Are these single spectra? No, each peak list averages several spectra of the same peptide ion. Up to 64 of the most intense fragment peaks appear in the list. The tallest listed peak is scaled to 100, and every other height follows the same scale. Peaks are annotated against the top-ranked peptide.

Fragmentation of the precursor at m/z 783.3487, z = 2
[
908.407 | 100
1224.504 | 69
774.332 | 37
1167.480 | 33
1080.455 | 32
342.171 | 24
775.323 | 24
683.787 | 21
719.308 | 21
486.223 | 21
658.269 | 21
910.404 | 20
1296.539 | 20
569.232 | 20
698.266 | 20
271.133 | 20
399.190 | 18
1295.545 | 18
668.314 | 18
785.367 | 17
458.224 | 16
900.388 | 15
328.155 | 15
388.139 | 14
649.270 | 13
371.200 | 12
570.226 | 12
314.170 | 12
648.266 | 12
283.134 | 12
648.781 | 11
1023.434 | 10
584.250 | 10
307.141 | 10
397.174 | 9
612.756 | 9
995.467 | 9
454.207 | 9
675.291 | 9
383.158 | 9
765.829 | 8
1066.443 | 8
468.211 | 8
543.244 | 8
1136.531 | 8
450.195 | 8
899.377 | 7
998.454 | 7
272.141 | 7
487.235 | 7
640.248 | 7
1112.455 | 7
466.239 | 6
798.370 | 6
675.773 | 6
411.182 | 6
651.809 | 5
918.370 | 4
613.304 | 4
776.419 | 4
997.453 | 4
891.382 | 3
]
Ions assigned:
  307.14 y2
  454.21 y3
  569.23 y4
  698.27 y5
  908.41 y7
  1023.43 y8
  1080.46 y9
  1167.48 y10
  584.25 y10++
  1224.50 y11
  612.76 y11++
  1295.55 y12
  648.27 y12++
  683.79 y13++
  719.31 y14++
  271.13 b4
  342.17 b5
  399.19 b6
  486.22 b7
  543.24 b8
  658.27 b9
  997.45 b12
  1112.46 b13
  891.38 y7-NH3
  675.29 y13-NH3++
  468.21 b7-H2O
  640.25 b9-H2O
  371.20 a6
  458.22 a7
  774.33 precursor-H2O++
  272.14 b4 13C
  570.23 y4 13C
  1296.54 y12 13C
Matches:
#1 GAAAAGSGDPLEDFC[+57.0215]K (prob. 0.99)
Mods: carbamidomethylation on C15
Molecular formula: C65H100N18O25S
Explained intensity: 69%
Order taken from the database: G1-A2, P10-L11, C15-K16

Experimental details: Organism of origin: Zea mays. Fragmentation | CID.